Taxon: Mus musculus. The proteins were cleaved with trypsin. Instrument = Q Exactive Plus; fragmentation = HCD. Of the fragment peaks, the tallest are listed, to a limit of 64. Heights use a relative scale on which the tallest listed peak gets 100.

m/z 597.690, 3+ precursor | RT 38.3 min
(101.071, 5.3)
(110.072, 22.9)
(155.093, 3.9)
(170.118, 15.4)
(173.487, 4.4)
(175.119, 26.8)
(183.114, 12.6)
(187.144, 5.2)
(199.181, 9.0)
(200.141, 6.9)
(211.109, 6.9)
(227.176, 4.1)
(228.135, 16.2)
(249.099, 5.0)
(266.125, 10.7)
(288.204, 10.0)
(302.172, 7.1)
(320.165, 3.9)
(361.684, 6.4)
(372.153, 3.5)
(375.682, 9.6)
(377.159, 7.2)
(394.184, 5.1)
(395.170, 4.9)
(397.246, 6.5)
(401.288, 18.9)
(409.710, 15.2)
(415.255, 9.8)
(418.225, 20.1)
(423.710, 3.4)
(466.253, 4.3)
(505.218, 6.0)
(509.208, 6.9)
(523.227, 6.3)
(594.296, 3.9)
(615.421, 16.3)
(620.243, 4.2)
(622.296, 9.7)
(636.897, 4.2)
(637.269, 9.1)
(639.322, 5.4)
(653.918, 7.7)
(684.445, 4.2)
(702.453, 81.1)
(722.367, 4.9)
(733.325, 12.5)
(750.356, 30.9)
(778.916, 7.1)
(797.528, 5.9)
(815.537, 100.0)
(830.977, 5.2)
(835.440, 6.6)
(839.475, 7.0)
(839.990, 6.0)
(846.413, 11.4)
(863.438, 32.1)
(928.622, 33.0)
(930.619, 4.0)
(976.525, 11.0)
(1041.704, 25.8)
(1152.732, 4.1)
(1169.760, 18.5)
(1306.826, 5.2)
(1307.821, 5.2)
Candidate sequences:
* LNEQHQLILSK[hydroxyisobutyryl]LLR [high, 90%]
Theoretical neutral mass: 1790.0414 Da | Explained intensity: 80% | Bond coverage: 11 of 13 | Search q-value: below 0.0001 | Source protein: Stromal membrane-associated protein 1 (Smap1, Q91VZ6) | Measured neutral mass: 1790.048 Da | Stretches of unproven order: L1-N2, E3-Q4
Annotated peaks:
- 101.071: imm Q
- 110.072: imm H
- 175.119: y1
- 199.181: int. LI-CO
- 200.141: a2
- 211.109: b2-NH3
- 227.176: int. LI
- 228.135: b2
- 266.125: int. QH
- 288.204: y2
- 302.172: int. SK[hydroxyisobutyryl]
- 372.153: int. NEQ
- 375.682: b6^2
- 377.159: int. EQH-H2O
- 394.184: int. QHQ
- 395.170: int. EQH
- 397.246: int. LSK[hydroxyisobutyryl]-H2O
- 401.288: y3
- 415.255: int. LSK[hydroxyisobutyryl]
- 423.710: b7-NH3^2
- 509.208: int. NEQH
- 523.227: int. EQHQ
- 615.421: y4
- 622.296: b5
- 653.918: y10^2
- 684.445: y5-H2O
- 702.453: y5
- 733.325: b6-NH3
- 750.356: b6
- 797.528: y6-H2O
- 815.537: y6
- 830.977: y13-NH3^2
- 835.440: a7
- 846.413: b7-NH3
- 863.438: b7
- 928.622: y7
- 976.525: b8
- 1041.704: y8
- 1152.732: y9-NH3
- 1169.760: y9
- 1306.826: y10
- 1307.821: y10 iso1